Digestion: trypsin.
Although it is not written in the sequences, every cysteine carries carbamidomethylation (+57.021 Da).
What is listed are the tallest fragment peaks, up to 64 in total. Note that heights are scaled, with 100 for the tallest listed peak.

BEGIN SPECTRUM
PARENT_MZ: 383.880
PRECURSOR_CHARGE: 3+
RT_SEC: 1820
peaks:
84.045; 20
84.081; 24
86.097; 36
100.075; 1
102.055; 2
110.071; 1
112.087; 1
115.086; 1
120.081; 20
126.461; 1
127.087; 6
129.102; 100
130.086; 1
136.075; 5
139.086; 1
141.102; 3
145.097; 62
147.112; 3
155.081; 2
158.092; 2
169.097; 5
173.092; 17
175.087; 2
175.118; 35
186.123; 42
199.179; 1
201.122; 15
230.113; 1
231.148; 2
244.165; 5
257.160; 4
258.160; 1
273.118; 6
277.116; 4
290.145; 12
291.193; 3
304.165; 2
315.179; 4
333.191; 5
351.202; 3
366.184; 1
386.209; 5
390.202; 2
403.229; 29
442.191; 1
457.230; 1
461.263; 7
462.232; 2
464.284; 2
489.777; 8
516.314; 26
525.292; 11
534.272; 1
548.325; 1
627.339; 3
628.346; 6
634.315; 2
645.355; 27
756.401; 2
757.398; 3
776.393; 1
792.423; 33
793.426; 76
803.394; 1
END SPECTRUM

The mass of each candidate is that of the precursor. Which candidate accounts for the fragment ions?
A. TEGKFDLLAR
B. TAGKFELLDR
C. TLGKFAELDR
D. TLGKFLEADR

B, namely TAGKFELLDR. For the b and y ions, the match counts are 1 for A, 9 for B, 3 for C and 2 for D.

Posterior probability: 0.99
Fragment annotation: 84.045 = imm(E-H2O), 84.081 = imm(K-NH3), 86.097 = imm(L/I), 102.055 = imm(E), 112.087 = imm(R-NH3), 120.081 = imm(F), 145.097 = a2, 155.081 = b2-H2O, 158.092 = y1-NH3, 173.092 = b2, 175.118 = y1, 186.123 = internal GK, 230.113 = b3, 257.160 = internal AGK, 273.118 = y2-NH3, 277.116 = internal FE, 290.145 = y2, 333.191 = internal GKF, 390.202 = internal FEL, 403.229 = y3, 462.232 = internal GKFE, 516.314 = y4, 627.339 = y5-H2O, 634.315 = b6, 645.355 = y5, 792.423 = y6